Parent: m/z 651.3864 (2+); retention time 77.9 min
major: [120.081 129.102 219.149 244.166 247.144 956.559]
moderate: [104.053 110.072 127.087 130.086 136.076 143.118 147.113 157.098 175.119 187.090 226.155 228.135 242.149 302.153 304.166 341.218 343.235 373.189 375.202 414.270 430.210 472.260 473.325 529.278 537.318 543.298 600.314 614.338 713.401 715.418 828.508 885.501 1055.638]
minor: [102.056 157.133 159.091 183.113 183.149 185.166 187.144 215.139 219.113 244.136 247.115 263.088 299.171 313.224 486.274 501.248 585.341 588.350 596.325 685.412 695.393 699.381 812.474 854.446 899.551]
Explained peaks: 219.149 -> a2; 120.081 -> imm F; 247.144 -> b2; 244.166 -> y2; 956.559 -> y10; 129.102 -> y1-H2O; 715.418 -> y7; 373.189 -> internal-ALGM; 1055.638 -> y11; 228.135 -> internal-VGA; 147.113 -> y1; 828.508 -> y8; 343.235 -> y3; 302.153 -> internal-LGM; 226.155 -> y2-H2O; 414.270 -> y4; 375.202 -> internal-FVGA; 341.218 -> internal-VGAL; 104.053 -> imm M; 130.086 -> y1-NH3; 304.166 -> internal-FVG; 157.098 -> internal-VG; 242.149 -> internal-GAL; 299.171 -> internal-GALG
Possible identities:
* VFVGALGMIAVPK - 99%
Calculated mass: 1300.7577 Da | Mass error: +0.4 ppm | Share of listed intensity explained: 70% | Bond coverage: 8 of 12 | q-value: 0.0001 | Measured neutral mass: 1300.758 Da

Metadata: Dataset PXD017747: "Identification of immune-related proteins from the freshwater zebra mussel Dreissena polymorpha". Organism(s): Dreissena polymorpha. The study looks for immune proteins of the zebra mussel Dreissena polymorpha by exposing pooled hemolymph ex vivo for 4 h to the protozoan Cryptosporidium parvum or to RNA poly I:C (a virus mimic), against unexposed controls. Hemocytes and plasma were analysed separately by label-free shotgun proteomics, with five replicates per condition and compartment. The enzyme used for digestion was trypsin. The data come from Q Exactive HF.